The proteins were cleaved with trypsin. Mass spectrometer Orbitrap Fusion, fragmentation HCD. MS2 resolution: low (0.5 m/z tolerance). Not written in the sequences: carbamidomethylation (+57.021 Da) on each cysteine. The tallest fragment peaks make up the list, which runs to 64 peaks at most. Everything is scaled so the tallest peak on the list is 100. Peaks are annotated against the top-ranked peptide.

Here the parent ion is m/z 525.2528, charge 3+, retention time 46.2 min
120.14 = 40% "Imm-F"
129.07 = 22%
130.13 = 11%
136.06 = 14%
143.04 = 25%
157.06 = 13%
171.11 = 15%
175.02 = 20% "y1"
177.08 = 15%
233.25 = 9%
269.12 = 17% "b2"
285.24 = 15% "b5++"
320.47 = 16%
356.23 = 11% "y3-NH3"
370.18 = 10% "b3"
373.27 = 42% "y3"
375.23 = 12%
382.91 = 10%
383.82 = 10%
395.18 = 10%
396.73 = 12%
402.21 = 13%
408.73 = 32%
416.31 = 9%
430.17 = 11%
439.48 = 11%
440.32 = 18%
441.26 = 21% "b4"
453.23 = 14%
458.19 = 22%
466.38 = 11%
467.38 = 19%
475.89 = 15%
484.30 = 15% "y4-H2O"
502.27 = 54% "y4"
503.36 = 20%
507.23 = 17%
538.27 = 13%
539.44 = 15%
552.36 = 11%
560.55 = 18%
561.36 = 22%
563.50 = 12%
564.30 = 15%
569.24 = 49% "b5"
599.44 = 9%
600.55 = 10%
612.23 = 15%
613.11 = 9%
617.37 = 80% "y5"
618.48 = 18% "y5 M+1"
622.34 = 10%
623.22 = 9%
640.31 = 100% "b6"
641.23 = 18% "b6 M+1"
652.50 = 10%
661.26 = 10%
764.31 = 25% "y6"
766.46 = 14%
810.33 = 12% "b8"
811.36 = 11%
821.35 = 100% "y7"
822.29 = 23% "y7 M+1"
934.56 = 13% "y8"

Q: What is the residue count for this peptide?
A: A total of 14 residues.

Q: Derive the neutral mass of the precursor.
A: (m/z − 1.00728) × 3 = 1572.737 Da.

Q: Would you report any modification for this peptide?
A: Nope.

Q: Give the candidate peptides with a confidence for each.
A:
1) HMTAQALGFDEPTR [confident]

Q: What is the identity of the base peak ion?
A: What appears at m/z 640.31 is b6, namely the first 6 residues (HMTAQA), charge 1+.

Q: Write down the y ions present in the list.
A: y1, y3, y4, y5, y6, y7 and y8.

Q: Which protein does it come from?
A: Argininosuccinate lyase (argH, A0A7Y7QVI0, Sphingomonas sanguinis), residues 207 to 220.

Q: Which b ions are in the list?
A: b2, b3, b4, b5, b6 and b8.